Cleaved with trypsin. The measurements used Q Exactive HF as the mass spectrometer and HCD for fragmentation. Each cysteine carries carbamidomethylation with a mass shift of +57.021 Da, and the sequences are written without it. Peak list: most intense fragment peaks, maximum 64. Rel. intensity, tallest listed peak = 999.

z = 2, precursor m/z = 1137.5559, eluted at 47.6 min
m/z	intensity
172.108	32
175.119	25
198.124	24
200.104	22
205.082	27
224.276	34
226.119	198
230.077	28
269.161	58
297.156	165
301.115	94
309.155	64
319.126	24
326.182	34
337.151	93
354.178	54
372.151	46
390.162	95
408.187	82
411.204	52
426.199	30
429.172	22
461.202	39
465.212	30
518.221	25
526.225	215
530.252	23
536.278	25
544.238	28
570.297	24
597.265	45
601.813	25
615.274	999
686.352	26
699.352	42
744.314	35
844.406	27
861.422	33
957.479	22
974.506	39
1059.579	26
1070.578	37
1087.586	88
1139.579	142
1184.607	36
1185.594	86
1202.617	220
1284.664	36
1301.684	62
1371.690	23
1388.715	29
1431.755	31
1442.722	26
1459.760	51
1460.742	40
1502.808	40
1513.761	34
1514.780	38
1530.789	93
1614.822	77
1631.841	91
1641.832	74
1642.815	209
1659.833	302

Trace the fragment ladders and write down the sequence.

A precursor at m/z 1137.5559 with charge 2+ means a neutral mass of 2273.097 Da.

Start at 19.018 (water plus a proton) and follow the y series from the C-terminus:
y ion 205.082: +186.064 = a gap, perhaps W, or A + D, or E + G
y ion 319.126: +114.044 = tentatively N, or G + G
y ion 390.162: +71.036 = A
y ion 461.202: +71.040 = A
y ion 518.221: +57.019 = G
y ion 615.274: +97.053 = P
y ion 744.314: +129.040 = E
Gap between the last y ion and the whole peptide (MH+): 1529.79 = a stretch that the mass alone does not identify

The b series goes from the N-terminus, and its starting value is a proton (1.007):
b2 200.104: +199.097 = a gap, perhaps A + Q
b ion 570.297: +370.193 = a stretch that the mass alone does not identify
b ion 861.422: +291.125 = a gap, perhaps Q + Y
b ion 974.506: +113.084 = L/I
b ion 1087.586: +113.080 = L/I
b ion 1202.617: +115.031 = D
b ion 1301.684: +99.067 = V
b ion 1388.715: +87.031 = S
b ion 1459.760: +71.045 = A
b ion 1530.789: +71.029 = A
b ion 1659.833: +129.044 = E

The steps fix {199.097}{370.193}{291.125}LLDVSAAEPGAA{114.044}{186.064}, where a mass stands for residues that they leave open. L stands for leucine or isoleucine, which have the same mass.

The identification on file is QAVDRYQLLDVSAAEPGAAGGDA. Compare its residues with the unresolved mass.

The gap of 199.097 is QA, calculated 199.096.
The gap of 370.193 is VDR, calculated 370.196.
The gap of 291.125 is YQ, calculated 291.122.
The gap of 114.044 is GG, calculated 114.043.
The gap of 186.064 is DA, calculated 186.064.
Its calculated mass is 2273.092 Da, and the precursor gives 2273.097.

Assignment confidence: near certain, 99%
Explained peaks:
y2: 205.082
y4: 319.126
y5: 390.162
y6: 461.202
y7: 518.221
y8: 615.274
y9: 744.314
b2: 200.104
b5: 570.297
b7: 861.422
b8: 974.506
b9: 1087.586
b10: 1202.617
b11: 1301.684
b12: 1388.715
b13: 1459.760
b14: 1530.789
b15: 1659.833
y4-H2O: 301.115
y5-H2O: 372.151
y8-H2O: 597.265
b8-NH3: 957.479
b10-H2O: 1184.607
b10-NH3: 1185.594
b11-NH3: 1284.664
b12-NH3: 1371.690
b12-NH3++: 686.352
b13-NH3: 1442.722
b14-NH3: 1513.761
b15-H2O: 1641.832
b15-NH3: 1642.815
a2: 172.108
a13: 1431.755
a15: 1631.841
internal-PGA: 226.119
internal-GGD: 230.077
internal-PGAA: 297.156
internal-PGAAG: 354.178